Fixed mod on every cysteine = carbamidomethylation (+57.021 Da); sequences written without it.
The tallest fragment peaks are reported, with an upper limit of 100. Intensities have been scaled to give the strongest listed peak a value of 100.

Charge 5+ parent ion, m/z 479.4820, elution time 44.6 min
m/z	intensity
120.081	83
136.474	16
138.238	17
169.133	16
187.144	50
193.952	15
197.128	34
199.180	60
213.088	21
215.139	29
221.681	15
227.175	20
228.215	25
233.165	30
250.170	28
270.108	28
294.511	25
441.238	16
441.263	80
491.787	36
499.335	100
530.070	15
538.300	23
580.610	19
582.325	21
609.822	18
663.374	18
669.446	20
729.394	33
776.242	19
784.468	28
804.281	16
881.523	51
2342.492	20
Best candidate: LLPVGQTVFITIETPDGIPVKR, 90%
Modifications: none
Error: +0.3 ppm
Intensity explained: 72%
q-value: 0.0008
Protein: Complement C3 (C3, Q2UVX4)
Position in protein: 155-176
Precursor neutral mass: 2392.374 Da
Peak identities:
ion	m/z
y4	499.335
y4++	250.170
y6	669.446
y7	784.468
y8	881.523
y8++	441.263
y8+++	294.511
y9++	491.787
y12++	663.374
b2	227.175
a2	199.180
int. PV-CO	169.133
int. IT-CO	187.144
int. PV	197.128
int. PD	213.088
int. IT	215.139
int. PDG	270.108
int. PVGQTV	582.325
imm. F	120.081

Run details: The protein sample was treated with trypsin for digestion. Note that the instrument was Q Exactive.